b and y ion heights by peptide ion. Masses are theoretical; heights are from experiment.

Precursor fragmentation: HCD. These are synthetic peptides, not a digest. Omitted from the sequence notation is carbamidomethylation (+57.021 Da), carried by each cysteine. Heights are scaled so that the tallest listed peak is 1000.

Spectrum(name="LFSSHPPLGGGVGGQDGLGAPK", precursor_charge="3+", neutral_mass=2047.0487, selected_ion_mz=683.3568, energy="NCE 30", mz_array=[147.113, 244.166, 261.160, 315.203, 372.224, 393.211, 421.722, 450.233, 485.308, 497.261, 499.767, 525.772, 542.330, 572.283, 575.306, 585.299, 657.357, 669.336, 690.367, 738.894, 766.388, 782.381, 785.415, 807.423, 842.437, 850.939, 879.472, 894.455, 899.458, 936.494, 967.990, 993.515, 1050.537, 1055.548, 1149.605, 1169.591, 1206.627, 1379.728, 1476.781], intensity_array=[153, 608, 211, 98, 226, 60, 17, 68, 24, 17, 57, 91, 233, 117, 27, 18, 331, 38, 23, 334, 35, 20, 155, 69, 244, 38, 81, 290, 1000, 82, 130, 55, 589, 23, 169, 50, 44, 20, 39], ann=["y1", "y2", "b2", "y3", "y4", "y8^2+", "y9^2+", "y10^2+", "y5", "b10^2+", "y11^2+", "b11^2+", "y6", "b5", "b12^2+", "y14^2+", "y7", "b6", "y16^2+", "y17^2+", "b7", "b17^2+", "y8", "y18^2+", "y9", "y19^2+", "b8", "y20^2+", "y10", "b9", "y21^2+", "b10", "b11", "y12", "b12", "y14", "b13", "y16", "y17"])

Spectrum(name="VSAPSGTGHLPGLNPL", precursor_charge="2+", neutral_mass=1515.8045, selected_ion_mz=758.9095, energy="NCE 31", mz_array=[132.102, 187.108, 229.155, 258.145, 343.198, 499.251, 587.814, 600.299, 610.356, 630.341, 644.836, 693.362, 723.440, 794.379, 860.499, 907.463, 1004.516, 1018.568, 1061.537, 1075.589, 1162.621, 1174.621, 1259.674, 1288.664, 1330.711], intensity_array=[6, 47, 1000, 16, 75, 7, 8, 14, 145, 45, 16, 17, 19, 71, 8, 192, 8, 7, 25, 21, 19, 56, 58, 185, 8], ann=["y1", "b2", "y2", "b3", "y3", "b6", "b13^2+", "b7", "y6", "y13^2+", "b14^2+", "b15^2+", "y7", "b9", "y8", "b10", "b11", "y10", "b12", "y11", "y12", "b13", "y13", "b14", "y14"])

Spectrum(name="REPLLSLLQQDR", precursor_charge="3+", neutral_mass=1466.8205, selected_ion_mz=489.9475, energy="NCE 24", mz_array=[175.119, 209.606, 248.648, 273.635, 286.151, 290.146, 305.190, 330.177, 348.706, 383.204, 386.719, 405.248, 418.204, 430.235, 461.790, 486.777, 496.288, 525.819, 546.263, 589.848, 609.372, 659.347, 696.404, 772.431, 809.488, 859.463, 922.572, 972.547, 1050.631], intensity_array=[69, 4, 10, 68, 15, 74, 32, 187, 115, 28, 50, 44, 303, 30, 34, 10, 354, 3, 1000, 6, 290, 688, 459, 127, 605, 198, 76, 15, 6], ann=["y1", "y3^2+", "b4^2+", "y4^2+", "b2", "y2", "b5^2+", "y5^2+", "b6^2+", "b3", "y6^2+", "b7^2+", "y3", "y7^2+", "b8^2+", "y8^2+", "b4", "b9^2+", "y4", "b10^2+", "b5", "y5", "b6", "y6", "b7", "y7", "b8", "y8", "b9"])

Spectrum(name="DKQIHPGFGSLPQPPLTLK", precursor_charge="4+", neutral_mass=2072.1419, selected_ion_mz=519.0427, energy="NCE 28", mz_array=[147.113, 244.129, 334.721, 361.245, 372.188, 447.276, 462.240, 485.272, 490.751, 534.267, 571.381, 590.809, 605.325, 622.331, 639.336, 668.434, 703.365, 796.493, 893.545, 923.473, 1067.527, 1180.611], intensity_array=[32, 10, 198, 15, 8, 108, 14, 12, 40, 237, 127, 533, 12, 79, 59, 1000, 36, 24, 28, 11, 47, 30], ann=["y1", "b2", "y6^2+", "y3", "b3", "y8^2+", "b8^2+", "b4", "b9^2+", "b10^2+", "y5", "b11^2+", "b17^3+", "b5", "b12^2+", "y6", "b13^2+", "y7", "y8", "b8", "b10", "b11"])

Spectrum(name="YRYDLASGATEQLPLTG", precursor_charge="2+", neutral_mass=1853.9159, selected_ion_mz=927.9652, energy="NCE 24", mz_array=[177.087, 290.171, 320.172, 387.224, 499.241, 500.308, 549.764, 598.262, 614.286, 628.366, 678.315, 711.346, 734.857, 757.409, 782.383, 783.383, 839.925, 858.457, 869.415, 890.449, 926.437, 986.515, 997.474, 1073.547, 1098.521, 1144.584, 1227.564, 1355.623, 1468.707, 1678.844], intensity_array=[49, 20, 19, 1000, 10, 121, 15, 35, 27, 25, 188, 46, 231, 9, 92, 144, 113, 19, 51, 173, 23, 12, 85, 23, 53, 7, 87, 176, 971, 21], ann=["y2", "y3", "b2", "y4", "b9^2+", "y5", "b10^2+", "b4", "b11^2+", "y6", "b12^2+", "b5", "b13^2+", "y7", "b6", "b14^2+", "b15^2+", "y8", "b7", "b16^2+", "b8", "y10", "b9", "y11", "b10", "y12", "b11", "b12", "b13", "b15"])

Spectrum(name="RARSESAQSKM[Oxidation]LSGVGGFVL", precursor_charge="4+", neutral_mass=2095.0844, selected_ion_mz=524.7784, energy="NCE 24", mz_array=[132.102, 231.170, 443.728, 487.244, 492.282, 502.588, 535.611, 551.292, 573.625, 622.648, 623.656, 624.809, 648.372, 655.671, 681.351, 748.893, 802.912, 831.423, 859.934, 933.468, 934.980], intensity_array=[655, 169, 60, 31, 31, 24, 62, 18, 438, 1000, 221, 31, 33, 421, 52, 28, 23, 17, 24, 174, 147], ann=["y1", "y2", "b8^2+", "b9^2+", "y5", "b14^3+", "b15^3+", "b10^2+", "b17^3+", "b18^3+", "y18^3+", "b11^2+", "y7", "b19^3+", "b12^2+", "y15^2+", "b15^2+", "b16^2+", "b17^2+", "b18^2+", "y18^2+"])

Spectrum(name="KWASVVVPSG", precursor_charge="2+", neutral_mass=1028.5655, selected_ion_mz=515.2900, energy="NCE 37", mz_array=[163.071, 260.124, 315.182, 336.197, 359.193, 386.219, 473.251, 572.319, 671.388, 770.456], intensity_array=[62, 1000, 18, 2, 33, 24, 21, 137, 226, 114], ann=["y2", "y3", "b2", "b6^2+", "y4", "b3", "b4", "b5", "b6", "b7"])

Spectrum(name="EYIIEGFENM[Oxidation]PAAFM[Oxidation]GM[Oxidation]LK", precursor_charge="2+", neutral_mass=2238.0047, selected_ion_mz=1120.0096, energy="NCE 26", mz_array=[260.197, 293.113, 406.197, 464.254, 519.281, 611.289, 648.324, 705.345, 758.358, 829.395, 852.414, 860.873, 900.432, 917.415, 981.456, 997.485, 1095.499, 1144.520, 1242.535, 1258.563, 1387.605, 1534.674, 1591.695], intensity_array=[37, 260, 473, 193, 152, 174, 146, 108, 295, 254, 56, 172, 44, 276, 107, 1000, 56, 212, 224, 213, 158, 49, 125], ann=["y2", "b2", "b3", "y4", "b4", "y5", "b5", "b6", "y6", "y7", "b7", "y15^2+", "y8", "y16^2+", "b8", "y9", "b9", "y10", "b10", "y11", "y12", "y13", "y14"])